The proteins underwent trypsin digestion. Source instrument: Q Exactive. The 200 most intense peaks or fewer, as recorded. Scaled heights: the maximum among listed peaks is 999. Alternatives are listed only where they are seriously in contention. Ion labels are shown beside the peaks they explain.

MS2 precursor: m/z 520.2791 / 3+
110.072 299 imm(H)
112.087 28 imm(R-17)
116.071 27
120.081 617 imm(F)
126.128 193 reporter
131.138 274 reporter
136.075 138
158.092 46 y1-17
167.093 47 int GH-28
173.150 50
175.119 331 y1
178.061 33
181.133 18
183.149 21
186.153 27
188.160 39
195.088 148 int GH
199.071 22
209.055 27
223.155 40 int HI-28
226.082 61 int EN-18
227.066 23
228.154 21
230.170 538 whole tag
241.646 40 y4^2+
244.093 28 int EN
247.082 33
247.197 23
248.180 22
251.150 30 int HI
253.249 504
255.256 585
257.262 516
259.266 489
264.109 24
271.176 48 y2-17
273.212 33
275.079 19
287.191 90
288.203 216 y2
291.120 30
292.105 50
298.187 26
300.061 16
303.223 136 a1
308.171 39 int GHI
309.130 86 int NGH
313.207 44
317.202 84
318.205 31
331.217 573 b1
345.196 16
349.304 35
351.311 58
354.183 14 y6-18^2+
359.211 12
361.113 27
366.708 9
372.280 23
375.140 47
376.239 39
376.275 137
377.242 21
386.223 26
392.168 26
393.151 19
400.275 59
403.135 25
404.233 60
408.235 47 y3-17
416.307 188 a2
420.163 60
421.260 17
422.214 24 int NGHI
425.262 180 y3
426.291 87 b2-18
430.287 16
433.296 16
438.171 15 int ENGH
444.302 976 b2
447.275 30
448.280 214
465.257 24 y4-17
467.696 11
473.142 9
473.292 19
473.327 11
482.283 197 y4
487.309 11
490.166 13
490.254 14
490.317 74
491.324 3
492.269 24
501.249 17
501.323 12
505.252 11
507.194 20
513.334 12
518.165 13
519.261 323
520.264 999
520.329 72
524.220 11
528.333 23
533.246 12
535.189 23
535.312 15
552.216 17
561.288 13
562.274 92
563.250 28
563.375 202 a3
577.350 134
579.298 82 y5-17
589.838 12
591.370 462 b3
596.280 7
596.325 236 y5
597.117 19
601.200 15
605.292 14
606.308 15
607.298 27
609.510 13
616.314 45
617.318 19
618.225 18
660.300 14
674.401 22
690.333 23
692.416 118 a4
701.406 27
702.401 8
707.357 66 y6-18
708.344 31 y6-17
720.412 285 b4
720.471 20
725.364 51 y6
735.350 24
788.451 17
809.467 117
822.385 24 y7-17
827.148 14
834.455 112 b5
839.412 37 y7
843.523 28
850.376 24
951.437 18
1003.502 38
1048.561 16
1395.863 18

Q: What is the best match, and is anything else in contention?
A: [TMT6plex]-TLFENENGHIR (prob. 0.99)